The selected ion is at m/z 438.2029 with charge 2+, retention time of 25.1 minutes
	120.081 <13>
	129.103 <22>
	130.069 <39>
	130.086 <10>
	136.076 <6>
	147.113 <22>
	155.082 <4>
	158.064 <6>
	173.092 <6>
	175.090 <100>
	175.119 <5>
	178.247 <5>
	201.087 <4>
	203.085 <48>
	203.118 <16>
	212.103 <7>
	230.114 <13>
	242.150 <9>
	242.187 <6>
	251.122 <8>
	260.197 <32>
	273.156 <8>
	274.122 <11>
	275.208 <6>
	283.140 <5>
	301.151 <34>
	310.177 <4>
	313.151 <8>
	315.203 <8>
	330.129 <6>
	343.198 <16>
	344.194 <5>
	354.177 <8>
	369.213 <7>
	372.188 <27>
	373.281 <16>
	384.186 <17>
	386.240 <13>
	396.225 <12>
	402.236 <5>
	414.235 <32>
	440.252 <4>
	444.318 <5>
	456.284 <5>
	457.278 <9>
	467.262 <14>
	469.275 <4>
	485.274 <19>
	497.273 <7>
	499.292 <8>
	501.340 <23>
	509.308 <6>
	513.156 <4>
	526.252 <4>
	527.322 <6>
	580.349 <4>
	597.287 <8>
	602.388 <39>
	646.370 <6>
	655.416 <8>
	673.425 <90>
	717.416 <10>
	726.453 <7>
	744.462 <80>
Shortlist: {"FMAN(deam)TYK": "fair"}
Peak annotations: 120.081 is immonium F, 129.103 is y1-H2O, 130.086 is y1-NH3, 136.076 is immonium Y, 147.113 is y1, 251.122 is a2, 310.177 is y2, 526.252 is y4, 597.287 is y5

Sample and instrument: The material is from Moorella thermoacetica ATCC 39073. Proteins extracted with 1% SDS and 8 M urea, sonicated, trypsin digested, C18 spin column cleanup; EASY-nano-LC 1200 coupled to Orbitrap Fusion Lumos, DDA, label-free. The sample: strain: ATCC 39073. Digested with trypsin. Fragmentation by HCD; spectra measured on Orbitrap Fusion Lumos.